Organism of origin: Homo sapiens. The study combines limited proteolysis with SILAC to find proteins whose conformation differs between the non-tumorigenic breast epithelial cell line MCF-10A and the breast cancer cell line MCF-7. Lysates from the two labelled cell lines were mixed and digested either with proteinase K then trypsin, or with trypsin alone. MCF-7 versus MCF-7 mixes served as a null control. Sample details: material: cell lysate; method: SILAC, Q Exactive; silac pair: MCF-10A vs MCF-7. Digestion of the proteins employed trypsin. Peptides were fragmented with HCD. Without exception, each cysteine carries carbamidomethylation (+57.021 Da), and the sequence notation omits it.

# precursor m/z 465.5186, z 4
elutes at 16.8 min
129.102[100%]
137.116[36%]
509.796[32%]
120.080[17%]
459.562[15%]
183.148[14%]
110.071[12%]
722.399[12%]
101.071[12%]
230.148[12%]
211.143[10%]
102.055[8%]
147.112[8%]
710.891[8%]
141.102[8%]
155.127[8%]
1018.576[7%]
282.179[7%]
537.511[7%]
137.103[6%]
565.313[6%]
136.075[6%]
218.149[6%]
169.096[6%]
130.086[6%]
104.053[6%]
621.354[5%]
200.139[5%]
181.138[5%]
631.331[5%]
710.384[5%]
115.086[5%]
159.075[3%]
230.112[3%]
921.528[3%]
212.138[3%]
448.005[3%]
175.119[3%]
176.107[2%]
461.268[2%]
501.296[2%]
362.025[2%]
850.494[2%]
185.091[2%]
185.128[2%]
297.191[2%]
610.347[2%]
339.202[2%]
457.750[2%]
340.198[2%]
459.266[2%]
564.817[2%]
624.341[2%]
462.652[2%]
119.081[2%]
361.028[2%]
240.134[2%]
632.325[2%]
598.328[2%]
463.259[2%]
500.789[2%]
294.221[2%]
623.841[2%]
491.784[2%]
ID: TKPLATTQPAKTSTSKAK
P(correct): 99%
Lower-ranked matches: none
PTMs: none
Chemical formula: C80H143N23O27
Calculated monoisotopic mass: 1858.0524 Da
Precursor mass error: -3.8 ppm
Bonds covered: 10 of 17
Protein's organism: Homo sapiens
Marked peaks:
- 101.071: Imm-Q
- 129.102: y1-H2O
- 130.086: y1-NH3
- 147.112: y1
- 200.139: y2-H2O
- 212.138: b2-H2O
- 218.149: y2
- 230.148: b2
- 282.179: int PLA
- 297.191: int PAK
- 340.198: y10+++
- 461.268: y9++
- 500.789: y10-H2O++
- 509.796: y10++
- 564.817: y11-H2O++
- 565.313: y11-NH3++
- 621.354: y6
- 624.341: y12++
- 710.384: y14++
- 710.891: y14++ M+1
- 722.399: y7
- 850.494: y8
- 921.528: y9
- 1018.576: y10